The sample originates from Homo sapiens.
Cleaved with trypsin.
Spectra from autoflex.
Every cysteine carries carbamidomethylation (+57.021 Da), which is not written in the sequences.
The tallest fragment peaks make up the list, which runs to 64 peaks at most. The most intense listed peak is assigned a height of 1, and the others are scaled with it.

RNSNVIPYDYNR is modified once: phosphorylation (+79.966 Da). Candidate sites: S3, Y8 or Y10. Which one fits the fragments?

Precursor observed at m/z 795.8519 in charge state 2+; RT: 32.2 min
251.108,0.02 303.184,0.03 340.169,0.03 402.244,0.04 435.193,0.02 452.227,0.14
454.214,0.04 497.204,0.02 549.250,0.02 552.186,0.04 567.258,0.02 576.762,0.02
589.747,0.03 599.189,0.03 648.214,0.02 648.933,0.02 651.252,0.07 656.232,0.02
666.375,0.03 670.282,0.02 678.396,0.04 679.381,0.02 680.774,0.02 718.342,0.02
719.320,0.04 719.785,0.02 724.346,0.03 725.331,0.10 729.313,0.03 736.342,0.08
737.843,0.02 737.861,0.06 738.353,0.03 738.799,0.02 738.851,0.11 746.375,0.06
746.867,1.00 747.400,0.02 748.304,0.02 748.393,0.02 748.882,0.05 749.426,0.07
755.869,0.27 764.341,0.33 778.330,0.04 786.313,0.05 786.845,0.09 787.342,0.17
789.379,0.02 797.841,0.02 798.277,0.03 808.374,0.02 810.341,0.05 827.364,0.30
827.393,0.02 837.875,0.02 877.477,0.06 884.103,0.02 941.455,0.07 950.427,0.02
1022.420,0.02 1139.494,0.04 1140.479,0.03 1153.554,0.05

It is on S3, making the peptide RNS[Phospho]NVIPYDYNR. With the modification on S3 there is a fit to b5 at 651.252, b6 at 764.341 and y6 at 827.364; with it on Y8 there is not. S3 accounts for y3 at 452.227, b6 at 764.341 and y6 at 827.364, which Y10 cannot do.

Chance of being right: 99%
Peaks accounted for: 340.169 b3-H3PO4, 435.193 y3-NH3, 452.227 y3, 454.214 b4-H3PO4, 549.250 y4-H2O, 552.186 b4, 567.258 y4, 651.252 b5, 666.375 b6-H3PO4, 736.342 a6, 746.867 prec-H3PO4++, 764.341 b6, 786.845 prec-H2O++, 787.342 prec-NH3++, 810.341 y6-NH3, 827.364 y6, 1139.494 b9, 1153.554 y9